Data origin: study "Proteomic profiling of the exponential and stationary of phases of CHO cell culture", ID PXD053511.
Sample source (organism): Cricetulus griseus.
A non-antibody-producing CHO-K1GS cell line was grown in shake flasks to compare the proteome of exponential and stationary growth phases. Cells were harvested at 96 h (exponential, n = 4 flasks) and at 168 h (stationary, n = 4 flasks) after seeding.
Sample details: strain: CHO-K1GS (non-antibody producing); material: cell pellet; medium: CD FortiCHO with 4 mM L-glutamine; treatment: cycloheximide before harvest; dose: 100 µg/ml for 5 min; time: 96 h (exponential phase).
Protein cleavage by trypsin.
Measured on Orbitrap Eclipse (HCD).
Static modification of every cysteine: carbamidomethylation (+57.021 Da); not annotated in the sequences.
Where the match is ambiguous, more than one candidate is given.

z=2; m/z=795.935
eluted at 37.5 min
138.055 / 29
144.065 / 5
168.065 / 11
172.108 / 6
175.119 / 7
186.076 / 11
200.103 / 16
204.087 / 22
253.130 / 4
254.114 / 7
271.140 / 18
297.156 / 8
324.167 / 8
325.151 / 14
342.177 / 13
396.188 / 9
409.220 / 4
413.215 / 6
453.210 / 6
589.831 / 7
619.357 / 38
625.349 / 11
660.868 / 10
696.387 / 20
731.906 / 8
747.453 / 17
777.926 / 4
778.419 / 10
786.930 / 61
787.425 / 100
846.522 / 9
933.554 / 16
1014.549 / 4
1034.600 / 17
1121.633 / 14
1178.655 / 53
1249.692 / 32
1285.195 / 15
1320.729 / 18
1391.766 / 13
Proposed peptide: QAAAAGSTSVKPIFSR
How sure: 99%
Modifications: none; Formula: C69H115N21O22; Calculated monoisotopic mass: 1589.8526 Da; Intensity explained: 82%; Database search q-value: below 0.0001; Protein: NADH dehydrogenase [ubiquinone] 1 alpha subcomplex subunit 6 (Ndufa6, G3I0F4); Measured neutral mass: 1589.855 Da
Matched peaks: 172.108 (a2) | 175.119 (y1) | 200.103 (b2) | 253.130 (b3-H2O) | 254.114 (b3-NH3) | 271.140 (b3) | 324.167 (b4-H2O) | 325.151 (b4-NH3) | 342.177 (b4) | 396.188 (b5-NH3) | 409.220 (y3) | 413.215 (b5) | 453.210 (b6-NH3) | 589.831 (y11²⁺) | 619.357 (y5) | 625.349 (y12²⁺) | 660.868 (y13²⁺) | 696.387 (y14²⁺) | 731.906 (y15²⁺) | 747.453 (y6) | 786.930 (precursor-H2O²⁺) | 787.425 (precursor-NH3²⁺) | 846.522 (y7) | 933.554 (y8) | 1034.600 (y9) | 1121.633 (y10) | 1178.655 (y11) | 1249.692 (y12) | 1320.729 (y13) | 1391.766 (y14)